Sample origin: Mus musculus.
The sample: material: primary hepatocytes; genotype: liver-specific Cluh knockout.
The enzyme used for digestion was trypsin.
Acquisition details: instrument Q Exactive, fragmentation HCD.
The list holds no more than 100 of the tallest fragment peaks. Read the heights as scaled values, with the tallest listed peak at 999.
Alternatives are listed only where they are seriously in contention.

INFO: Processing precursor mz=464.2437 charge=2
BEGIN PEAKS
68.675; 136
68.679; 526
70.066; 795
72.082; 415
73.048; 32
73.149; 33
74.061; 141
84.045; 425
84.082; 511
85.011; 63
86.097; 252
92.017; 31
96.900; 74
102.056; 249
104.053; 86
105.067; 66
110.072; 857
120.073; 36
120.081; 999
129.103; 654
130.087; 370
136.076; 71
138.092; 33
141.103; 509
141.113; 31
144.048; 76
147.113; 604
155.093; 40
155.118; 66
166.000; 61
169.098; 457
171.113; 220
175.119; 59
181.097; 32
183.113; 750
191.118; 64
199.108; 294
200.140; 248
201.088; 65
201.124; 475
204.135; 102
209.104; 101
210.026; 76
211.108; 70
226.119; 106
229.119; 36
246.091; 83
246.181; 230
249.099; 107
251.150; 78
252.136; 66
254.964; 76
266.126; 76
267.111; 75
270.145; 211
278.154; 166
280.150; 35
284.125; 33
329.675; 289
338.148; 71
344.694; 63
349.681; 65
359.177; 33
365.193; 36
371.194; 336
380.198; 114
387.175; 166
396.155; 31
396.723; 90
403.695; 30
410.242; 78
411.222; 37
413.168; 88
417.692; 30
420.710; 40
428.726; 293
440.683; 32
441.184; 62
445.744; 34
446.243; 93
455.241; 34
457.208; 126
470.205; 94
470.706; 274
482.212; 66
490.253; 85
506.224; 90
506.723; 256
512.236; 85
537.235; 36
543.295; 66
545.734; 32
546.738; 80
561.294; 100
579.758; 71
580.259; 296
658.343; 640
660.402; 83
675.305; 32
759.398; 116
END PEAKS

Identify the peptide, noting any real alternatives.
#1 APTPADEVK | confident

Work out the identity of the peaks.
70.066 is Imm-P, 72.082 is Imm-V, 74.061 is Imm-T, 84.045 is Imm-E-H2O, 84.082 is Imm-K-NH3, 102.056 is Imm-E, 129.103 is y1-H2O, 130.087 is y1-NH3, 141.103 is a2, 147.113 is y1, 169.098 is b2, 246.181 is y2, 252.136 is b3-H2O, 270.145 is b3, 284.125 is PAD internal, 329.675 is y6 2+, 371.194 is y7-H2O 2+, 380.198 is y7 2+, 413.168 is PADE internal, 428.726 is y8 2+, 455.241 is precursor-H2O 2+, 490.253 is y4, 512.236 is PADEV internal, 561.294 is y5, 658.343 is y6, 759.398 is y7